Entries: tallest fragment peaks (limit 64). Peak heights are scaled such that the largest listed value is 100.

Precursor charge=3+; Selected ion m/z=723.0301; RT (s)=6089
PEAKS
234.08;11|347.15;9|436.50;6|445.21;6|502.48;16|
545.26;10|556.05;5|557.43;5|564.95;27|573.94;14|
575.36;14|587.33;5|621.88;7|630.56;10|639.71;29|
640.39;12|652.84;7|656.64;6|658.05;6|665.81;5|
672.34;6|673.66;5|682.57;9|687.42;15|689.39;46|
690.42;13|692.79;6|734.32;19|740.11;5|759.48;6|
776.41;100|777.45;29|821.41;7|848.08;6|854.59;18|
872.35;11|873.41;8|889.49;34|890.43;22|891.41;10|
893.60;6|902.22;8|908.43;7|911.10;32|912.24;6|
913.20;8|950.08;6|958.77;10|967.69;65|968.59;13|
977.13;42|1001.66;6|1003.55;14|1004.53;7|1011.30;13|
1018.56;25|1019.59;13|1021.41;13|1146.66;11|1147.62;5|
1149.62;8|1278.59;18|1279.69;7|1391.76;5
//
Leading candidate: TIEENFSSIQEISNDLISK
Match probability: 99%
Runners-up: none
Elemental formula: C93H151N23O36; Theoretical neutral mass: 2166.0692 Da; Mass error: -0.3 ppm; Intensity explained: 78%; Bond coverage: 16 of 18; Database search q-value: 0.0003; Source protein: Oligopeptidase F (pepF, Q600D5); Position in protein: 25-43; Measured neutral mass: 2166.068 Da; Stretches of unproven order: T1-I2
Ion assignments:
y2+: 234.08
y3+: 347.15
b9-H2O++: 502.48
y5-H2O+: 557.43
y10-H2O++: 564.95
y10++: 573.94
y5+: 575.36
b5+: 587.33
y11++: 630.56
b11++: 639.71
y6-NH3+: 672.34
b12-H2O++: 687.42
y6+: 689.39
y6+ isotope: 690.42
b6+: 734.32
b13++: 740.11
y7-NH3+: 759.48
y7+: 776.41
y7+ isotope: 777.45
b7+: 821.41
y15++: 848.08
b15++: 854.59
y8+: 889.49
b8+: 908.43
b16++: 911.10
b17++: 967.69
y17++: 977.13
b9-H2O+: 1003.55
b9-H2O+ isotope: 1004.53
b18++: 1011.30
y9+: 1018.56
y9+ isotope: 1019.59
b9+: 1021.41
y10+: 1146.66
y10+ isotope: 1147.62
b10+: 1149.62
b11+: 1278.59
b11+ isotope: 1279.69
b12+: 1391.76

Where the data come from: Species in the dataset: Mesomycoplasma hyopneumoniae 232 and Mycoplasma feriruminatoris. Sample conditions: strain: 232; material: cells; medium: Hayflick medium without glucose with 0.5% sodium pyruvate; time: 48 h growth. Cleavage enzyme: trypsin. MS/MS on LTQ Orbitrap Velos, fragmentation by CID. MS2 resolution: low (0.5 m/z tolerance).